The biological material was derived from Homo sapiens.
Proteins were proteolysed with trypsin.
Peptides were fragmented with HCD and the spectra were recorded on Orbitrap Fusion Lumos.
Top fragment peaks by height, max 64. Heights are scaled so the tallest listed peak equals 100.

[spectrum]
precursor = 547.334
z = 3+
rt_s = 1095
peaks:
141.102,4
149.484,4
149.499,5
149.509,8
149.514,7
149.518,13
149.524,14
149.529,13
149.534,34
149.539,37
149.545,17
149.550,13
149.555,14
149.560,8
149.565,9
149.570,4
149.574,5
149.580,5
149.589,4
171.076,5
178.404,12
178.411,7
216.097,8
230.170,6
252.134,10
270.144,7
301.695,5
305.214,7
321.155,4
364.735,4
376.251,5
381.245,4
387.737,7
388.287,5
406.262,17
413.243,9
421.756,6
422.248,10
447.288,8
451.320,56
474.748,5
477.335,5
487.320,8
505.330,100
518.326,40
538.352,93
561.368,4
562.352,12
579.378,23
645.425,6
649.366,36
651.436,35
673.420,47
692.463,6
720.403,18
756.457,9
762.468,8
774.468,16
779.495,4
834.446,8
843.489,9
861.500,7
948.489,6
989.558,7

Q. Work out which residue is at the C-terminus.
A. K, that is, lysine.

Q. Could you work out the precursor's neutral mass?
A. Using (m/z − 1.00728) × 3, the mass is 1638.980 Da.

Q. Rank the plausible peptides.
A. {"[+304.2071]-TVPATSQLSK[+304.2071]": "99%"}

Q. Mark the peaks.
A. 216.097 (internal-SQ) | 252.134 (internal-PAT-H2O) | 270.144 (internal-PAT) | 305.214 (intact tag) | 381.245 (y4-H2O^2) | 406.262 (b1) | 451.320 (y1) | 477.335 (a2) | 487.320 (b2-H2O) | 505.330 (b2) | 538.352 (y2) | 645.425 (a4) | 651.436 (y3) | 673.420 (b4) | 756.457 (b5-H2O) | 762.468 (y4-NH3) | 774.468 (b5) | 779.495 (y4) | 843.489 (b6-H2O) | 861.500 (b6) | 989.558 (b7)

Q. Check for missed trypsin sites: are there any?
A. None.